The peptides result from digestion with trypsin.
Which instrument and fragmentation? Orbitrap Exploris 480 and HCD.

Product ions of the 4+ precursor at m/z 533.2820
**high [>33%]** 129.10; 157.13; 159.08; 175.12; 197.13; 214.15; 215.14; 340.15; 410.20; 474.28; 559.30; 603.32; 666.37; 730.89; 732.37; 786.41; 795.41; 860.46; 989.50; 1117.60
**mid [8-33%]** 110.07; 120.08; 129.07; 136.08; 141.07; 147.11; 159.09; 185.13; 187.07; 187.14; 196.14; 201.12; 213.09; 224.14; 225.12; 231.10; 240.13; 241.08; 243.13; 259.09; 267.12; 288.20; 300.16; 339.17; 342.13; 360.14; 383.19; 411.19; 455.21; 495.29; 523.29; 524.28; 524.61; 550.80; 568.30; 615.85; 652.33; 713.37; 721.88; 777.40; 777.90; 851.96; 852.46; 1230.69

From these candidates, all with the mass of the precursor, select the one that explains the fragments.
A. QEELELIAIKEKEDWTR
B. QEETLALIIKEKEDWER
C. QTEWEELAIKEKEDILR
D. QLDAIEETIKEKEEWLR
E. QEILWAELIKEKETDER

Candidate D.

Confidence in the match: very high, 99%
Ion assignments: 175.12 -> y1 | 288.20 -> y2 | 474.28 -> y3 | 603.32 -> y4 | 732.37 -> y5 | 860.46 -> y6 | 989.50 -> y7 | 1117.60 -> y8 | 559.30 -> y8++ | 1230.69 -> y9 | 615.85 -> y9++ | 666.37 -> y10++ | 730.89 -> y11++ | 795.41 -> y12++ | 851.96 -> y13++ | 568.30 -> y13+++ | 721.88 -> y11-H2O++ | 786.41 -> y12-H2O++ | 224.14 -> b2-H2O | 225.12 -> b2-NH3 | 339.17 -> b3-H2O | 340.15 -> b3-NH3 | 410.20 -> b4-H2O | 523.29 -> b5-H2O | 652.33 -> b6-H2O | 214.15 -> a2 | 157.13 -> internal AI-CO | 159.08 -> internal DA-CO | 185.13 -> internal AI | 187.07 -> internal DA | 187.14 -> internal TI-CO | 197.13 -> internal TI-H2O | 213.09 -> internal ET-H2O | 215.14 -> internal TI | 231.10 -> internal ET | 241.08 -> internal EE-H2O | 243.13 -> internal IE | 259.09 -> internal EE | 300.16 -> internal LDA | 342.13 -> internal EET-H2O | 360.14 -> internal EET | 159.09 -> imm(W) | 852.46 -> y13++ 13C